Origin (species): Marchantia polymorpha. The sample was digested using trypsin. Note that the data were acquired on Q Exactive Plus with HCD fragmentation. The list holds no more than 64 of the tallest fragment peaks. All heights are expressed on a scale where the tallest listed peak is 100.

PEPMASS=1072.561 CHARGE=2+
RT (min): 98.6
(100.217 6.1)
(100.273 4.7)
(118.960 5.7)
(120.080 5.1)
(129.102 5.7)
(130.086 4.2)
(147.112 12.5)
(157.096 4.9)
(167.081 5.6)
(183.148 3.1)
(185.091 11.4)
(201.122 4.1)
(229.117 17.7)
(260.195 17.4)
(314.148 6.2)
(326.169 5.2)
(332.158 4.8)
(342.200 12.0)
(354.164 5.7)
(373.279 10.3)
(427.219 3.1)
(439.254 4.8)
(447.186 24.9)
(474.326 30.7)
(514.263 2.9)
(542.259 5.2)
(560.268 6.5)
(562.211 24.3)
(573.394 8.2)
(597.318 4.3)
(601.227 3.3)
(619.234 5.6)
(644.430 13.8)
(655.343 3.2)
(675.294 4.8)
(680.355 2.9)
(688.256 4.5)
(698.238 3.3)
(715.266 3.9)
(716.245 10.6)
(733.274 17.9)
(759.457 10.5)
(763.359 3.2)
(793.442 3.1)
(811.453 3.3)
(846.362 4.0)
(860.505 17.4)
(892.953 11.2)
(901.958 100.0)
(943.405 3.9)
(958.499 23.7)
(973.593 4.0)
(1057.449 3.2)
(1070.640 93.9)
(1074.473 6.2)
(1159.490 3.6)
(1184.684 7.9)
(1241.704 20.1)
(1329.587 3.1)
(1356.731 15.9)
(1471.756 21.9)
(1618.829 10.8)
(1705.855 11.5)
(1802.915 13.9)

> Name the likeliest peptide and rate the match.
- LDLPSFDDGNPLTDAVTLLK, 99%

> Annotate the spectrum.
mz,ion
120.080,imm(F)
129.102,y1-18
130.086,y1-17
147.112,y1
157.096,int PS-28
167.081,int PS-18
185.091,int PS
201.122,a2
229.117,b2
260.195,y2
314.148,int PSF-18
326.169,int DLP
332.158,int PSF
342.200,b3
373.279,y3
427.219,int PLTD
439.254,b4
447.186,int PSFD
474.326,y4
562.211,int PSFDD
573.394,y5
597.318,int PLTDAV
619.234,int PSFDDG
644.430,y6
655.343,b6-18
759.457,y7
860.505,y8
892.953,y17-18(2+)
901.958,y17(2+)
958.499,y18(2+)
973.593,y9
1057.449,b10-17
1070.640,y10
1074.473,b10
1184.684,y11
1241.704,y12
1356.731,y13
1471.756,y14
1618.829,y15
1705.855,y16
1802.915,y17

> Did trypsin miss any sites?
Count: 0.

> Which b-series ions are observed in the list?
b2, b3, b4 and b10.

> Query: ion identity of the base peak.
Identity of m/z 901.958: y17(2+) - the last 17 residues (PSFDDGNPLTDAVTLLK), charge 2+.

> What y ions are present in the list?
y1, y2, y3, y4, y5, y6, y7, y8, y9, y10, y11, y12, y13, y14, y15, y16, y17 and y18.